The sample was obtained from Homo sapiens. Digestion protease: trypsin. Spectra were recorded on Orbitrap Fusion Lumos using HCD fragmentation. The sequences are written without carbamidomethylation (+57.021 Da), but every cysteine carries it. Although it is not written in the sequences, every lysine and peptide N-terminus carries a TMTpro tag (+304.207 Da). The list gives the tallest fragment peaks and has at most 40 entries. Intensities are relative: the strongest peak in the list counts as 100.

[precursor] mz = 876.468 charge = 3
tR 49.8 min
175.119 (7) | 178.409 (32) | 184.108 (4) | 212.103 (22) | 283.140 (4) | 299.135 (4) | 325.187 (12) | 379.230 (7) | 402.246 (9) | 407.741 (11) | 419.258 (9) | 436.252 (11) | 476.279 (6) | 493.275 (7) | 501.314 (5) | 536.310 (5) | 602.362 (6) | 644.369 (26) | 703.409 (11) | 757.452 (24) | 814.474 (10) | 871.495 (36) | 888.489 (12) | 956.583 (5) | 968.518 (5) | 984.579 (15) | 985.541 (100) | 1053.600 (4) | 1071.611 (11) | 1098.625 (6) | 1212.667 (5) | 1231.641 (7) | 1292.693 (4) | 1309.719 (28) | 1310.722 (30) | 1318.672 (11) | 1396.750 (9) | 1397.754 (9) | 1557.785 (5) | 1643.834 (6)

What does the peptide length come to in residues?
Residues: 23.

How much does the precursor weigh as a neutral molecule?
The calculation (m/z − 1.00728) × 3 returns 2626.382 Da.

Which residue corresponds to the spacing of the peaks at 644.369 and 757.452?
gap=113.083; residue=leucine or isoleucine (L/I); residue mass=113.084

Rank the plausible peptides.
NGPALGGLSCSPNLPGQTTVQVR (prob. 99%)

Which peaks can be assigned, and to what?
985.54 y9; 871.50 b7; 1310.72 y12 isotope; 1309.72 y12; 644.37 b4; 757.45 b5; 212.10 int(PN); 984.58 b8; 888.49 y8; 325.19 int(PNL); 703.41 y6; 1318.67 b11; 1071.61 b9; 814.47 b6; 1397.75 y13 isotope; 1396.75 y13; 402.25 y3; 419.26 b1; 493.28 y9(2+); 1231.64 b10; 175.12 y1; 476.28 b2; 602.36 y5; 1098.63 y10; 968.52 y9-NH3; 956.58 a8; 1212.67 y11; 501.31 y4; 184.11 int(PN-CO); 1053.60 b9-H2O; 283.14 int(PGQ); 1292.69 y12-NH3; 299.14 int(SPN)

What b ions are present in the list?
b1, b2, b4, b5, b6, b7, b8, b9, b10 and b11.